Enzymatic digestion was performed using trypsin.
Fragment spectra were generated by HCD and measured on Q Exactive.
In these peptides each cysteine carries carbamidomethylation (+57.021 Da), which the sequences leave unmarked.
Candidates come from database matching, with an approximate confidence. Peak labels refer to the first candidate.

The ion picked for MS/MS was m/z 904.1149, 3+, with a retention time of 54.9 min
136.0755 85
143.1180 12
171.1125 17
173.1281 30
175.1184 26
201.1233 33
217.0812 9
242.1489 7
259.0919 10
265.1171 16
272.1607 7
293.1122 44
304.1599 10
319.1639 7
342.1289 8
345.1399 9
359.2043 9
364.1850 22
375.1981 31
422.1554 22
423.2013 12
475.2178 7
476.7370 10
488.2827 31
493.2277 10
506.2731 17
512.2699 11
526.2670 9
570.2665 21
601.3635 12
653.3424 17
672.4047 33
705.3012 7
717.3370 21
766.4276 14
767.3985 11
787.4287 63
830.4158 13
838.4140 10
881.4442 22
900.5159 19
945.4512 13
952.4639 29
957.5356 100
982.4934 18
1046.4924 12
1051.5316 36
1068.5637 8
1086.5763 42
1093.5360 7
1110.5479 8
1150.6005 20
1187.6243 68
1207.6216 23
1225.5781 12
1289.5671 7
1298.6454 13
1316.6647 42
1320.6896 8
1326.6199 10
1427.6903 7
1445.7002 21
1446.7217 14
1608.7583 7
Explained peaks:
136.0755	immonium Y
143.1180	a2
171.1125	b2
175.1184	y1
242.1489	b3
272.1607	internal GLT
345.1399	internal TDQ
359.2043	y3-64
423.2013	y3
476.7370	b10^2+
506.2731	y4-64
526.2670	b11^2+
570.2665	y4
653.3424	y5-64
717.3370	y5
766.4276	y6-64
830.4158	y6
838.4140	b9
881.4442	y7-64
945.4512	y7
952.4639	b10
982.4934	y8-64
1046.4924	y8
1051.5316	b11
1110.5479	y9-64
1150.6005	b12
1207.6216	b13
1225.5781	y10-64
1289.5671	y10
1320.6896	b14
Hits:
#1 VAAYGPHAANVVGLTDQTDLFFTM[Oxidation]R, 90%
#2 VAAYGPHAANVVGLTDQTDLFYTMR, 5%
Formula: C121H184N32O37S
Theoretical neutral mass: 2709.3221 Da
Precursor error: +0.3 ppm
Cleavages seen: 16 of 24